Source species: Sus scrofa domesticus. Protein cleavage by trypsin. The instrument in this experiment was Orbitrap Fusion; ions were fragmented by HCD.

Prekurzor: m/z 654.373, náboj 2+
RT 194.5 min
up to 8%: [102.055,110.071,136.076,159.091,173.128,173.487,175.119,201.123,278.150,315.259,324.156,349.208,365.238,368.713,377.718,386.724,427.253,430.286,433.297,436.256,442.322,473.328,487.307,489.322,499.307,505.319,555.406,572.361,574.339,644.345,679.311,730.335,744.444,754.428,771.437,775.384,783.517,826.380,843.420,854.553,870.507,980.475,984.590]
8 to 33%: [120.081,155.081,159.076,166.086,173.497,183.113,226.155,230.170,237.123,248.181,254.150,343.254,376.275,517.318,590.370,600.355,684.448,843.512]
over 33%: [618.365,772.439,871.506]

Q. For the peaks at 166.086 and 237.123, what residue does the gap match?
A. For a gap of 71.037, the match is alanine (A), with residue mass 71.037.

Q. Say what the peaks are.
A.
120.081: Imm-F
155.081: int. PG
159.076: int. SA
166.086: y1
173.128: int. IS-28
183.113: int. IS-18
201.123: int. IS
230.170: cleaved tag
237.123: y2
254.150: int. PGV
315.259: a1
324.156: y3
343.254: b1
430.286: b2
489.322: a3
499.307: b3-18
517.318: b3
590.370: a4
600.355: b4-18
618.365: b4
744.444: a6
754.428: b6-18
772.439: b6
843.512: a7
871.506: b7
984.590: b8

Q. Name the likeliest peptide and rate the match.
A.
* (+229.16)-LSSTPGVISAF (0.99)